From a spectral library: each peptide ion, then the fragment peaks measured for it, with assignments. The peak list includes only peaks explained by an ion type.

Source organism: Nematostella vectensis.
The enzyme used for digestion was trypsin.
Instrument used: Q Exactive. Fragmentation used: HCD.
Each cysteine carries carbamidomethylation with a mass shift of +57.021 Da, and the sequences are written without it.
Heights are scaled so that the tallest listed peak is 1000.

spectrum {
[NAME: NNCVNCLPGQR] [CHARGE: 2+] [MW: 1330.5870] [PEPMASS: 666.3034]
Peak m/z;Height;label
101.072;50;imm(Q)
133.044;166;imm(C(cam))
175.120;176;y1
211.084;56;b2-H2O
212.067;150;b2-NH3
229.094;597;b2
360.199;68;y3
372.098;90;b3-NH3
374.148;164;int. NCV
389.125;240;b3
440.231;98;y4-NH3
457.253;1000;y4
485.217;66;int. NCLP
570.338;158;y5
730.368;229;y6
844.411;599;y7
943.482;395;y8
1103.507;183;y9
}
Assignment confidence: 99%

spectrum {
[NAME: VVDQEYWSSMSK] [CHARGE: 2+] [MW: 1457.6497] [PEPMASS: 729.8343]
Peak m/z;Height;label
101.072;95;imm(Q)
102.056;116;imm(E)
129.103;1000;y1-H2O
130.087;136;y1-NH3
136.076;479;imm(Y)
147.113;203;y1
159.092;378;imm(W)
171.150;819;a2
199.145;280;b2
234.145;106;y2
314.172;136;b3
373.138;103;int. DQE
452.217;111;y4
539.250;210;y5
725.331;202;y6
888.397;232;y7
1017.431;151;y8
1260.529;431;y10
}
Assignment confidence: 99%

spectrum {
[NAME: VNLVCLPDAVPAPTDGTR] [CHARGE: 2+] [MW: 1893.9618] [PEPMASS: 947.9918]
Peak m/z;Height;label
171.114;69;int. AV
175.119;36;y1
183.150;82;int. LP-CO
211.145;78;int. LP
214.119;345;b2
228.135;66;int. NL
246.128;37;int. CL-CO
260.107;40;int. VC
274.123;37;int. CL
327.204;514;b3
333.189;266;y3
373.191;94;int. LVC
398.278;39;a4
426.272;92;b4
487.235;76;int. NLVC
586.307;79;b5
646.318;93;y6
699.385;109;b6
814.408;675;y8
913.475;97;y9
984.518;152;y10
1196.595;1000;y12
1309.677;132;y13
1469.712;251;y14
}
Assignment confidence: 99%